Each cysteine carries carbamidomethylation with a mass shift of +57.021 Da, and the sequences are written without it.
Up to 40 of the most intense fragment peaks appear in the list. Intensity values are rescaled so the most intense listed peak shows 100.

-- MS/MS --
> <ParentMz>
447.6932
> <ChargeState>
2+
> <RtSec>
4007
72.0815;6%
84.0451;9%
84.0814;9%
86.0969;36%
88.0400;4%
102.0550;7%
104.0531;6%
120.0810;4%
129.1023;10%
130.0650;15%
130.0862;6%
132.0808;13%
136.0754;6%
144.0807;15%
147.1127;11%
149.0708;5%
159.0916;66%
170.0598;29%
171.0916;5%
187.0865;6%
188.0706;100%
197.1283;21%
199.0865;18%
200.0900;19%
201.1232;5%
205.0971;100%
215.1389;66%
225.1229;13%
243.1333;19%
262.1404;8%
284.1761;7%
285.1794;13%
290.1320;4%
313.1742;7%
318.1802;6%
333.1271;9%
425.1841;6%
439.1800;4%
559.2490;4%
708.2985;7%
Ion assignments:
| m/z | ion |
|---|---|
| 147.1127 | y1 +K |
| 262.1404 | y2 +D |
| 708.2985 | y5 +MEW |
| 129.1023 | y1-18 |
| 130.0862 | y1-17 |
| 559.2490 | y4-18 |
| 290.1320 | a2 |
| 439.1800 | p-17(2+) |
| 84.0451 | Imm-E-18 |
| 84.0814 | Imm-K-17 |
| 88.0400 | Imm-D |
| 102.0550 | Imm-E |
| 104.0531 | Imm-M |
| 159.0916 | Imm-W |
Top candidate: WMEWDK
Confidence: 0.95
Modified residues: none
Formula: C42H55N9O11S
Precursor mass error: -2.6 ppm
Bonds covered: 3 of 5
Neutral mass: 893.372 Da
Order taken from the database: M2-W4

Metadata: The origin of the sample is Homo sapiens. Experimental condition: material: peripheral blood mononuclear cell nuclear extract; treatment: none (nuclear proteome); extract: nuclear extract, FASP digest; method: label-free, SAX fractionation; fraction: SAX pH 3. Protein cleavage by trypsin. Peptide fragmentation: HCD.